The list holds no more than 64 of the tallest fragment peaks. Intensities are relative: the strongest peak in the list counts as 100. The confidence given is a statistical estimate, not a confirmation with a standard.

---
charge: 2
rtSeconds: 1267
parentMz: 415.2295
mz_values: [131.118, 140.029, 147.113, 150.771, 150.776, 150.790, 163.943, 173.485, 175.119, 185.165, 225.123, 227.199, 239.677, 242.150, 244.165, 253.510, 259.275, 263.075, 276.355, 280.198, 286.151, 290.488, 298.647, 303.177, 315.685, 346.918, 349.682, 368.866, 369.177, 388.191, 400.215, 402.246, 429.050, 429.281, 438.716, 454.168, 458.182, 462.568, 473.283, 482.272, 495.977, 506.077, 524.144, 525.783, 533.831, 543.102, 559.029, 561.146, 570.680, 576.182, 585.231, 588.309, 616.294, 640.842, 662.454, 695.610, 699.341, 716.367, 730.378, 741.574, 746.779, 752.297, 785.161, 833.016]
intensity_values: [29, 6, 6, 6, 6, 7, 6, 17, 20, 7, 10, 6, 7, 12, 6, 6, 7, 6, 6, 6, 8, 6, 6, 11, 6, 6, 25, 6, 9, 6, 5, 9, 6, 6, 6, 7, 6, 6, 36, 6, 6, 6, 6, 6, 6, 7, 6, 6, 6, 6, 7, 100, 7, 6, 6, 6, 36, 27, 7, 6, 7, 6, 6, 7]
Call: LQDAVQR [confident, 99%]
Elemental formula: C34H60N12O12 | Cleavages seen: 6 of 6
Fragment assignments: 175.12 is y(1); 303.18 is y(2); 402.25 is y(3); 473.28 is y(4); 588.31 is y(5); 716.37 is y(6); 242.15 is b(2); 286.15 is y(2)-NH3; 699.34 is y(6)-NH3; 349.68 is y(6)-H2O^2; 225.12 is b(2)-NH3

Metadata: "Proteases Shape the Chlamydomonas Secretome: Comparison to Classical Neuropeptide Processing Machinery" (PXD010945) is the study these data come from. The sample is from Chlamydomonas reinhardtii. Sample conditions: material: soluble secretome of mating gametes; extract: SDS-PAGE gel slice, tryptic digest. Peptides were produced with trypsin as the protease. Mass spectrometer: Orbitrap Fusion.